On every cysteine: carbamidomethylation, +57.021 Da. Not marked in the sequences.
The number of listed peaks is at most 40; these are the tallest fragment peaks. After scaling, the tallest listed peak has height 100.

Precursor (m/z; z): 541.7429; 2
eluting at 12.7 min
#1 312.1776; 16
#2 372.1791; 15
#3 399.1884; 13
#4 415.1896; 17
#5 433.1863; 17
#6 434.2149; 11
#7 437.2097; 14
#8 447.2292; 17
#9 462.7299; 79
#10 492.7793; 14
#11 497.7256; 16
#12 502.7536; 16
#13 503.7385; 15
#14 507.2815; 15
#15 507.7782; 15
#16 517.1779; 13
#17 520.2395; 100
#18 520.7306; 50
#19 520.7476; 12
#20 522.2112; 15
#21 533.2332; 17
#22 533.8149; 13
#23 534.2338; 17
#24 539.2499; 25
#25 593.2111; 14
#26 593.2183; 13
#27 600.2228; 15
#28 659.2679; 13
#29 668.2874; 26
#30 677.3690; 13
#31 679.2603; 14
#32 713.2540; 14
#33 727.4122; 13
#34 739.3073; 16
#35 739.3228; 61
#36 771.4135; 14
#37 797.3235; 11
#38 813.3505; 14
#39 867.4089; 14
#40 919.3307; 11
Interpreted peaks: {"y4": 539.2499, "y5": 668.2874, "y6": 797.3235, "b3": 415.1896, "y4-17": 522.2112, "b7-17": 919.3307, "precursor-17(2+)": 533.2332}
Candidate peptides:
1) REEENDYK, probability 45%
2) something unlisted, probability 55%

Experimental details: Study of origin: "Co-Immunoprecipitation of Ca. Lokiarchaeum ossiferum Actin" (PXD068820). In terms of species, the sample is from Candidatus Lokiarchaeum ossiferum. The study asks which proteins interact with the archaeal actin homologue (Lokiactin) in the Asgard archaeon Candidatus Lokiarchaeum ossiferum, as part of work on actin-dependent protrusion dynamics and crawling motility. Formaldehyde-crosslinked enrichment cultures were lysed, and Lokiactin complexes were immunoprecipitated with an anti-Lokiactin antibody, with IgG beads as the negative control, in replicate pull-downs. The sample: material: formaldehyde-crosslinked cell lysate; treatment: anti-Lokiactin antibody pull-down; extract: immunoprecipitation, on-bead digest. Proteolysis: trypsin. Data acquired on timsTOF HT.